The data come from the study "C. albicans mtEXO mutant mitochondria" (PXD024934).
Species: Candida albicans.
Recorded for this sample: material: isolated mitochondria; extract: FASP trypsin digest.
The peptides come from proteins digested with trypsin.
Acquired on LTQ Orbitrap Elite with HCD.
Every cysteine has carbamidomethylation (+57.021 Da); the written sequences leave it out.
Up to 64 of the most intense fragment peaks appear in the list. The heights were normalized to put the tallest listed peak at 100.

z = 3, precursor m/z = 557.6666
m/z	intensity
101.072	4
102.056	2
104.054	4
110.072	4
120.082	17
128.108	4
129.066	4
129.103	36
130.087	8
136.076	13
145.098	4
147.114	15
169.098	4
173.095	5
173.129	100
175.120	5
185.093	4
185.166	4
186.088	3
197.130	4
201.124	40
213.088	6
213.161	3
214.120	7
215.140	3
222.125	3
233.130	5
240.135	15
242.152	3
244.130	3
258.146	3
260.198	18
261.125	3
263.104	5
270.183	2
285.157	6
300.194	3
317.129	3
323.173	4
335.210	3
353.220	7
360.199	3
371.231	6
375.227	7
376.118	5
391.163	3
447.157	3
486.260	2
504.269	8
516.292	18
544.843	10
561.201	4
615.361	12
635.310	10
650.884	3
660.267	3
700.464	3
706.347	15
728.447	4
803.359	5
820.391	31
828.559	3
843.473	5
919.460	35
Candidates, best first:
1) EKIPDPYKVELVLK [very strong, 99%]
Modified residues: none; Calculated monoisotopic mass: 1669.9655 Da; Precursor error: +7.5 ppm; Intensity explained: 24%; Cleavages seen: 7 of 13; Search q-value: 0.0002; Protein match: oxaloacetate tautomerase (CAALFM_C114320CA, A0A1D8PFV6); Residues: 134-147; Neutral mass: 1669.978 Da; Residues whose order the peaks leave open: E1-K2, P4-D5, P6-Y7, V9-V12
Matched peaks: 102.056: a1, 129.103: y1-H2O, 130.087: y1-NH3, 136.076: immonium Y, 147.114: y1, 240.135: b2-H2O, 258.146: b2, 260.198: y2, 353.220: b3-H2O, 371.231: b3, 544.843: y9²⁺, 650.884: y11²⁺, 700.464: y6, 828.559: y7